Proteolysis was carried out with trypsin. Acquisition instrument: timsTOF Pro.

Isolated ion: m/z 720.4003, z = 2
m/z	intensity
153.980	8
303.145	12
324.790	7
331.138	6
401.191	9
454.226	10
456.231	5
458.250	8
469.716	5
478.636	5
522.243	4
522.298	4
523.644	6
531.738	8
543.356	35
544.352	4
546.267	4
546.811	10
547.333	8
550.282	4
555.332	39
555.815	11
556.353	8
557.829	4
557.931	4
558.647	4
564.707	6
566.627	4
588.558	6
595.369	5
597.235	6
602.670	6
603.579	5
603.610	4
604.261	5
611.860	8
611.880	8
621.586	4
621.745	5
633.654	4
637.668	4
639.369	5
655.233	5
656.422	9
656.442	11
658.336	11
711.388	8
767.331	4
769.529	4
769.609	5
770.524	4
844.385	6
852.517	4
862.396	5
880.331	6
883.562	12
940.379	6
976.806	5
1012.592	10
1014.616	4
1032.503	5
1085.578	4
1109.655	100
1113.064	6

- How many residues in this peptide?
  It contains 13 residues.

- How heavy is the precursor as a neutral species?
  Neutral mass = 2 × (m/z − 1.00728) = 1438.786 Da.

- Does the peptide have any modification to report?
  Yes: carbamidomethylation on C1.

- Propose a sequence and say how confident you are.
  C[+57.0215]GIPENLIAALLR
Confidence in the match: 99%

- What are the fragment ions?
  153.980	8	?
303.145	12	a3+
324.790	7	?
331.138	6	b3+
401.191	9	?
454.226	10	internal IPEN
456.231	5	?
458.250	8	?
469.716	5	?
478.636	5	?
522.243	4	?
522.298	4	?
523.644	6	?
531.738	8	?
543.356	35	y5+
544.352	4	?
546.267	4	?
546.811	10	y10-NH3++
547.333	8	?
550.282	4	?
555.332	39	y10++
555.815	11	?
556.353	8	?
557.829	4	?
557.931	4	?
558.647	4	?
564.707	6	?
566.627	4	?
588.558	6	?
595.369	5	?
597.235	6	?
602.670	6	?
603.579	5	?
603.610	4	?
604.261	5	?
611.860	8	?
611.880	8	y11++
621.586	4	?
621.745	5	?
633.654	4	?
637.668	4	?
639.369	5	?
655.233	5	?
656.422	9	?
656.442	11	y6+
658.336	11	?
711.388	8	p-H2O++
767.331	4	b7-NH3+
769.529	4	y7+
769.609	5	?
770.524	4	?
844.385	6	?
852.517	4	?
862.396	5	?
880.331	6	?
883.562	12	y8+
940.379	6	?
976.806	5	?
1012.592	10	y9+
1014.616	4	?
1032.503	5	?
1085.578	4	?
1109.655	100	y10+
1113.064	6	?

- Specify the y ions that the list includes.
  y5, y6, y7, y8, y9, y10 and y11.

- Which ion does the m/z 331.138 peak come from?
  m/z: 331.138 | Ion: b3+ | Description: the first 3 residues (CGI), charge 1+

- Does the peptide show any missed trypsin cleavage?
  None present.